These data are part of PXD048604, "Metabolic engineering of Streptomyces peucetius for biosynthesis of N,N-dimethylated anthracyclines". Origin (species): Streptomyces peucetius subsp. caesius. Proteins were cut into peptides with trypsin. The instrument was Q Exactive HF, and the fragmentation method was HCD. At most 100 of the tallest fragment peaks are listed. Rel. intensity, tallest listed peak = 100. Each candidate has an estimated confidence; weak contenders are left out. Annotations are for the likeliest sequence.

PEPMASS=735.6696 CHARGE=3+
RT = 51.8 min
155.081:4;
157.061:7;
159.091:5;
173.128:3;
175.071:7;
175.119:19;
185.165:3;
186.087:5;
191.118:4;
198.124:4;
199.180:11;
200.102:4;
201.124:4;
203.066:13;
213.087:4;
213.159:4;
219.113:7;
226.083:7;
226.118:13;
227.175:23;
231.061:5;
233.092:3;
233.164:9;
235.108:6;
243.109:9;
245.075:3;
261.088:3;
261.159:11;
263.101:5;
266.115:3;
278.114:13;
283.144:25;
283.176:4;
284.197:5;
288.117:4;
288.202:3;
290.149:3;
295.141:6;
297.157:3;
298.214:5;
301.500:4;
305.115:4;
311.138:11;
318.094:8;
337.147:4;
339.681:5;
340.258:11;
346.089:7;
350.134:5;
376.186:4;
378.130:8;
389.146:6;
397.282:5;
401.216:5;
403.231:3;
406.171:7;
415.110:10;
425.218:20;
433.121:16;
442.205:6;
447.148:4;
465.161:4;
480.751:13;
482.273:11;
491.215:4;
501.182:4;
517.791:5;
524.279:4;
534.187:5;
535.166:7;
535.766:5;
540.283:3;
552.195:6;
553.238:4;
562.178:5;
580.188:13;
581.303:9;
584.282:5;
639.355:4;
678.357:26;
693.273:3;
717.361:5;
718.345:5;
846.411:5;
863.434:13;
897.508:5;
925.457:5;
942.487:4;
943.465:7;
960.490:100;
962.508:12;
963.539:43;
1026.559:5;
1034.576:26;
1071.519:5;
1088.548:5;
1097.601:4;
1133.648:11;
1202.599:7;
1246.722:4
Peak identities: a2 175.071; y1 175.119; b2 203.066; b3 318.094; y6²⁺ 339.681; internal DDD 346.089; internal DFI 376.186; internal DDF 378.130; internal YNQ 406.171; b4-H2O 415.110; y3 425.218; b4 433.121; y9²⁺ 480.751; internal DDFI 491.215; y4 524.279; y10-H2O²⁺ 535.766; a5 552.195; internal FYNQ 553.238; b5-H2O 562.178; b5 580.188; y5 581.303; y6 678.357; b6 693.273; y7-H2O 717.361; y7-NH3 718.345; y8-NH3 846.411; y8 863.434; y9-H2O 942.487; y9-NH3 943.465; y9 960.490; y10-NH3 1071.519; y10 1088.548; y11 1202.599
First choice: SDDDFIFYNQPQGPGVSYR (confidence 0.99)
Modifications: none
Formula: C99H137N25O33
Precursor mass error: +2.7 ppm
Explained intensity: 44%
Cleavages seen: 14 of 18
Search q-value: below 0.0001
Neutral mass: 2203.987 Da
Stretches of unproven order: S1-D2, F7-Y8, Q12-G13, S17-Y18